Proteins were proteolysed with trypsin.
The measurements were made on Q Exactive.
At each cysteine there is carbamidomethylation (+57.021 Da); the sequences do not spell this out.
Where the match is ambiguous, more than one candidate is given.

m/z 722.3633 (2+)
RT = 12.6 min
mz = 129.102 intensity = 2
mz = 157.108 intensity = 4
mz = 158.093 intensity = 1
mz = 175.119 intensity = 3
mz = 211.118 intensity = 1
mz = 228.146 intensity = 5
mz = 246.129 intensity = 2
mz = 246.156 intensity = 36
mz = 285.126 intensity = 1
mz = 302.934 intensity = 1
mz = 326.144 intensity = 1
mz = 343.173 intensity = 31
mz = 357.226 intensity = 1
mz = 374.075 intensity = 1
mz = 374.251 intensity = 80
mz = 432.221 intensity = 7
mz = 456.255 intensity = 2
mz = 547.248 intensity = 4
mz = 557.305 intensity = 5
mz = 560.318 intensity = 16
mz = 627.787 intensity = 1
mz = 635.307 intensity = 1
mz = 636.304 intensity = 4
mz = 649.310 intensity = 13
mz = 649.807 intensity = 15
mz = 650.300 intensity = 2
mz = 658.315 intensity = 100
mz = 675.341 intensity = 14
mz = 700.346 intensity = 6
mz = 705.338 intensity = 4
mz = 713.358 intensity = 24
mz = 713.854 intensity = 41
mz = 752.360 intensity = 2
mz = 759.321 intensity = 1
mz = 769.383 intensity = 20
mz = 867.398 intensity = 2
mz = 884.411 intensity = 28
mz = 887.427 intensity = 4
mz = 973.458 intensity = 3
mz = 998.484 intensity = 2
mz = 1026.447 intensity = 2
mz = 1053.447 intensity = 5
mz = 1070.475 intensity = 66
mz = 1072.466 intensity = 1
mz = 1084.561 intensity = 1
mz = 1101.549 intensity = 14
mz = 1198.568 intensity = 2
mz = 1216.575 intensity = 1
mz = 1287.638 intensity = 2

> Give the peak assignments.
ion	m/z
y3+	374.251
y5+	560.318
y6+	675.341
y8+	887.427
y10+	1101.549
y11+	1216.575
b2+	228.146
b3+	343.173
b4+	456.255
b5+	557.305
b7+	769.383
b8+	884.411
b10+	1070.475
b12++	649.310
y1-H2O+	129.102
y3-NH3+	357.226
y6-NH3+	658.315
y11-H2O+	1198.568
y12-H2O++	635.307
b2-NH3+	211.118
b3-NH3+	326.144
b7-NH3+	752.360
b10-NH3+	1053.447
prec-H2O++	713.358
prec-NH3++	713.854
b12++ 13C	649.807

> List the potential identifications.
{"RADLTPDDADARK": 0.99}

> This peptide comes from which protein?
2,3,4,5-tetrahydropyridine-2-carboxylate N-succinyltransferase (dapD, Q0RCS7), residues 23 to 35.

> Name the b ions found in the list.
b2, b3, b4, b5, b7, b8, b10 and b12.

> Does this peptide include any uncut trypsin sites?
2 altogether: after R1 and R12.